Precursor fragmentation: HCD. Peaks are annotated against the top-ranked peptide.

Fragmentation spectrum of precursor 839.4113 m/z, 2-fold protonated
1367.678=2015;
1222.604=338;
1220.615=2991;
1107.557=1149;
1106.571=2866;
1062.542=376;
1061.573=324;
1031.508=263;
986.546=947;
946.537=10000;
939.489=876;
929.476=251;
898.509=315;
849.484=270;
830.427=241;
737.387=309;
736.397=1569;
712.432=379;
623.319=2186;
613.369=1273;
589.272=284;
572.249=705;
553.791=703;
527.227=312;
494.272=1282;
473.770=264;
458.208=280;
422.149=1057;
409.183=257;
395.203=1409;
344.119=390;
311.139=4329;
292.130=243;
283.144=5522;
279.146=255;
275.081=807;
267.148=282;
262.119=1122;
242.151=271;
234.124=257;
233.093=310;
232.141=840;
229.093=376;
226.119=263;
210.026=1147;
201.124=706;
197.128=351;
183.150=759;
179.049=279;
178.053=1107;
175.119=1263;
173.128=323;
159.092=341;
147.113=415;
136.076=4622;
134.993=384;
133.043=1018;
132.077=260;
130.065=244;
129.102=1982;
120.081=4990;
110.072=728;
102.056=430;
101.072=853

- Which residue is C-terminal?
  That is arginine (R).

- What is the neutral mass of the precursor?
  The calculation (m/z − 1.00728) × 2 returns 1676.808 Da.

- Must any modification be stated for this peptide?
  Yes, modified as follows: carbamidomethylation on C5.

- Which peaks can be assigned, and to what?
  * 175.119 = y1
* 232.141 = y2
* 395.203 = y3
* 494.272 = y4
* 623.319 = y5
* 736.397 = y6
* 849.484 = y7
* 946.537 = y8
* 473.770 = y8^2
* 1106.571 = y9
* 553.791 = y9^2
* 1220.615 = y10
* 1367.678 = y11
* 311.139 = b2
* 458.208 = b3
* 572.249 = b4
* 283.144 = a2
* 234.124 = FN-28 internal
* 262.119 = FN internal
* 275.081 = NC(+57.02) internal
* 422.149 = FNC(+57.02) internal
* 102.056 = immonium E
* 120.081 = immonium F
* 133.043 = immonium C(cam)
* 136.076 = immonium Y

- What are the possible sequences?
  YFFNC(+57.02)PIIEVYGR
Confidence in the match: secure, 99%

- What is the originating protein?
  ATP-dependent RNA helicase A (DHX9, Q08211), residues 554 to 566.

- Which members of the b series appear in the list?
  b2, b3 and b4.

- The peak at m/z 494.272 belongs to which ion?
  Ion: y4. m/z: 494.272. Corresponds to the last 4 residues (VYGR), charge 1+.

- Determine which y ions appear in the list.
  y1, y2, y3, y4, y5, y6, y7, y8, y9, y10 and y11.